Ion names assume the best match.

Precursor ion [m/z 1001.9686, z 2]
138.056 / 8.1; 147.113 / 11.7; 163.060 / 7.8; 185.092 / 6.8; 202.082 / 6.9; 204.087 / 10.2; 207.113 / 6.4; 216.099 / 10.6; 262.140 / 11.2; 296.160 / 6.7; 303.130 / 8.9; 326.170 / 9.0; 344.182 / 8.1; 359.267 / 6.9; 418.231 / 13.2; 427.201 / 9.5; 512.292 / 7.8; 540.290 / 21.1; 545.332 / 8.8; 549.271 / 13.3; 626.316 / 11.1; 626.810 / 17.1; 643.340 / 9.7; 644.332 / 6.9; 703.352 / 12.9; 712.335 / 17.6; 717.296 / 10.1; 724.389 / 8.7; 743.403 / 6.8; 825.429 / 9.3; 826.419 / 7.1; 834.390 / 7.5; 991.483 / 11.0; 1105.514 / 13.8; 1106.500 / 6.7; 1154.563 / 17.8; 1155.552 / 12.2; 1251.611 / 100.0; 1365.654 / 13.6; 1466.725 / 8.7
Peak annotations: 147.113 (y(1) +K), 262.140 (y(2) +D), 418.231 (y(4) +GV), 549.271 (y(5) +M), 712.335 (y(6) +Y), 825.429 (y(7) +I), 1154.563 (y(10) +PTM), 1251.611 (y(11) +P), 626.316 (y(11) 2+), 1365.654 (y(12) +N), 344.182 (y(3)-NH3), 207.113 (a(2)), 202.082 (int(SN)), 216.099 (int(NT)), 296.160 (int(PPT)), 303.130 (int(SNT)), 427.201 (int(PPTM)), 540.290 (int(PPTMI)), 703.352 (int(PPTMIY))
Candidate sequences: {"FSSNTTNPPTMIYMGVDK": "99%"}
PTMs: none
Formula: C87H135N21O29S2
Calculated mass: 2001.9176 Da
Error: +2.5 ppm
Bond coverage: 9 of 17
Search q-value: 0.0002
Neutral mass: 2001.923 Da
Residues the ladder does not order: F1-T6, P9-M11, G15-V16

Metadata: The runs appear to be proteomic (1 µg total) injections of what may be sand samples, possibly extracted with acetic acid. They fall into two groups (e1 and e2) with three runs each. Proteins were digested with trypsin. Fragmentation: HCD.